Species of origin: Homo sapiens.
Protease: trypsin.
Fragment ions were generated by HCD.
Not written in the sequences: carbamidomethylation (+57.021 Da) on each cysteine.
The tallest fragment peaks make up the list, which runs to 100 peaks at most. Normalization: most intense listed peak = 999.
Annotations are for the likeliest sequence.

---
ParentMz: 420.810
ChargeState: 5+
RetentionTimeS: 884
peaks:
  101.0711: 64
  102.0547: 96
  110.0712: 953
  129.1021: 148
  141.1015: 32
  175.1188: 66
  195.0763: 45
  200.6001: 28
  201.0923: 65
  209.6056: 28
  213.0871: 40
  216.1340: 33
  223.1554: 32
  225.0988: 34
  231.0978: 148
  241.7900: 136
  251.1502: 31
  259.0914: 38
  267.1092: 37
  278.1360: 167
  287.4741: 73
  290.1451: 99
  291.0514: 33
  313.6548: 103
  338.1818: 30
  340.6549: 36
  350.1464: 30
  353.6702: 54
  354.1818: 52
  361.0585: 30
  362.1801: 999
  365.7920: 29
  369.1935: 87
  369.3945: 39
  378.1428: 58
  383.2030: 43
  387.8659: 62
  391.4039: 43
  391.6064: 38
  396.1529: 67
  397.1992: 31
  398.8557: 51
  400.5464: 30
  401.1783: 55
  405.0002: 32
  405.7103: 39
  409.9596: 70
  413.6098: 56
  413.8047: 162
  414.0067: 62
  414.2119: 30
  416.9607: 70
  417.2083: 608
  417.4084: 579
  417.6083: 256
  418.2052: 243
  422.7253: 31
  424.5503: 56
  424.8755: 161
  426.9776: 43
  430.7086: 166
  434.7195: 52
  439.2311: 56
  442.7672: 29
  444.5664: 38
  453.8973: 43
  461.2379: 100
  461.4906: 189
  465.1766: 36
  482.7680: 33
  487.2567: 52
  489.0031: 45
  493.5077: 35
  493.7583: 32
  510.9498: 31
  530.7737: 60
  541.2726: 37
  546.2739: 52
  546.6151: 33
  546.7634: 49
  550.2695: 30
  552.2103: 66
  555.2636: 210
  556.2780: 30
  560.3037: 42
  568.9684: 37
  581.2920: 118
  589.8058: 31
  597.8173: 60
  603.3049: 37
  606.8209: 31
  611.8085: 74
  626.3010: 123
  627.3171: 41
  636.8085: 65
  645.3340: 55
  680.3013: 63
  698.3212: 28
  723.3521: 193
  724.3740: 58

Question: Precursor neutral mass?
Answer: Multiplying (m/z − 1.00728) by 5 gives a neutral mass of 2099.014 Da.

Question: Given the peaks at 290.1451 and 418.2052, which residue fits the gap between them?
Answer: Here the gap is 128.0601, a match for glutamine (Q) with its residue mass of 128.0586.

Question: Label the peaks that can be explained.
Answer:
m/z 101.0711: immonium Q
m/z 102.0547: a1
m/z 110.0712: immonium H
m/z 175.1188: y1
m/z 200.6001: y3-H2O++
m/z 201.0923: y3-NH3++
m/z 209.6056: y3++
m/z 216.1340: internal SK
m/z 223.1554: internal LH-CO
m/z 225.0988: internal HS
m/z 231.0978: a2
m/z 241.7900: y6+++
m/z 251.1502: internal LH
m/z 259.0914: b2
m/z 267.1092: internal EH
m/z 278.1360: y4++
m/z 287.4741: y7+++
m/z 290.1451: y2
m/z 313.6548: y5++
m/z 338.1818: internal SLH
m/z 340.6549: b6-H2O++
m/z 353.6702: y6-NH3++
m/z 354.1818: y9+++
m/z 362.1801: y6++
m/z 369.1935: y16^5
m/z 369.3945: y16^5 iso1
m/z 378.1428: b3-H2O
m/z 387.8659: y10+++
m/z 396.1529: b3
m/z 397.1992: b7-H2O++
m/z 401.1783: y3-NH3
m/z 414.2119: b11+++
m/z 417.2083: precursor-H2O^5
m/z 417.4084: precursor-NH3^5
m/z 417.6083: precursor-NH3^5 iso1
m/z 418.2052: y3
m/z 430.7086: y7++
m/z 439.2311: internal TSLH
m/z 465.1766: b4-H2O
m/z 487.2567: y8++
m/z 510.9498: y13+++
m/z 530.7737: y9++
m/z 552.2103: b5-H2O
m/z 555.2636: y4
m/z 568.9684: y15+++
m/z 581.2920: y10++
m/z 611.8085: b11-H2O++
m/z 626.3010: y5
m/z 636.8085: y11-NH3++
m/z 680.3013: b6-H2O
m/z 698.3212: b6
m/z 723.3521: y6

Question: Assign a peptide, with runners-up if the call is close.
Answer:
1) EEHSSKLQTSLHPAHQDR, probability 99%